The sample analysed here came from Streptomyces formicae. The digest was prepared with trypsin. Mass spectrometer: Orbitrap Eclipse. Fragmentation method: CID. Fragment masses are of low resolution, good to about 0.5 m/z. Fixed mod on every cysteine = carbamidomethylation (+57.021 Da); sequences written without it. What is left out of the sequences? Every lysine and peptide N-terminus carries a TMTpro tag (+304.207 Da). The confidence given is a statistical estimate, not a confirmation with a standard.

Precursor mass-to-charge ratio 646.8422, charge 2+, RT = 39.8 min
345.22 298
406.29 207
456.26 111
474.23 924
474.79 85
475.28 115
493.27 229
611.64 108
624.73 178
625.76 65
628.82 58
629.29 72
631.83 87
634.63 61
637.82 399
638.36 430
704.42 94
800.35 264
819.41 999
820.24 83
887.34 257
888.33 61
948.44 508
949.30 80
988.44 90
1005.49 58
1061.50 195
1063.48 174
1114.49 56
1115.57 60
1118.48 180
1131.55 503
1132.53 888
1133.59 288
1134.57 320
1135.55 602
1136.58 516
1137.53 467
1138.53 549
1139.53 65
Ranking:
1. TSPNDELGR (prob. 99%)
Calculated monoisotopic mass: 1291.6693 Da; Bonds covered: 7 of 8; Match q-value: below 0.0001; Residues whose order the peaks leave open: P3-N4
Peak labels: y3+ at 345.22, b1+ at 406.29, y4-H2O+ at 456.26, y4+ at 474.23, b2+ at 493.27, precursor-H2O++ at 637.82, b4+ at 704.42, y7+ at 800.35, b5+ at 819.41, b5+ isotope at 820.24, y8+ at 887.34, y8+ isotope at 888.33, b6+ at 948.44, b6+ isotope at 949.30, b7+ at 1061.50, b8+ at 1118.48